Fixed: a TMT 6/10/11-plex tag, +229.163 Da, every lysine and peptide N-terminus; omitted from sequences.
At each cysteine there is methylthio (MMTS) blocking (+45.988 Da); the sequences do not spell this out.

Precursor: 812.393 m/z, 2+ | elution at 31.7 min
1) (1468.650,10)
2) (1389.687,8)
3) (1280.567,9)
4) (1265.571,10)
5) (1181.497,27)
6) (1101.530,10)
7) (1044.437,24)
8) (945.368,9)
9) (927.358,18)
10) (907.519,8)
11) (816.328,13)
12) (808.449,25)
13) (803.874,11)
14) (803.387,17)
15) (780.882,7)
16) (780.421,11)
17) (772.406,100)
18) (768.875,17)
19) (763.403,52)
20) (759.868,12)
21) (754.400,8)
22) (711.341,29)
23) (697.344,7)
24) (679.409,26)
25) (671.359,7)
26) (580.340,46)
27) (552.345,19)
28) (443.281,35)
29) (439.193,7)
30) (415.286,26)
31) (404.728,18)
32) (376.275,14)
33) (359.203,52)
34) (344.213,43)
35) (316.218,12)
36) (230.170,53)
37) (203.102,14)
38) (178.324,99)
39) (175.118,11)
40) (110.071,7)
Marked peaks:
tag ion	230.170
precursor-H3PO4^2+	763.403
y3	359.203
b3	580.340
b1	344.213
b2	443.281
b9^2+	711.341
y9	1181.497
a2	415.286
b4	679.409
b5	808.449
y8	1044.437
a3	552.345
b5^2+	404.728
y7-H2O	927.358
precursor-H2O^2+	803.387
y2	203.102
y6	816.328
a1	316.218
b10^2+	759.868
precursor-NH3^2+	803.874
b8	1265.571
y7	945.368
y10	1280.567
b6	907.519
imm(H)	110.071
Candidates, best first:
  NVHVEVY[Phospho]DRPS [0.99]
Calculated monoisotopic mass: 1622.7657 Da; Share of listed intensity explained: 66%; Cleavages seen: 9 of 10; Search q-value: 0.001; Taxon: Mus musculus; Measured neutral mass: 1622.771 Da; Specificity: one end was not made by the enzyme; Stretches of unproven order: Y7-D8

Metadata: Sample: Mus musculus. Sample details: strain: C57BL/6J; material: quadriceps muscle; extract: TiO2 phosphopeptide enrichment (acetyl-lysine flow-through); sex: male; mixed groups: young, aged, aged + Corylin, pooled reference. The peptides come from proteins digested with trypsin. Spectrometer: Orbitrap Fusion Lumos.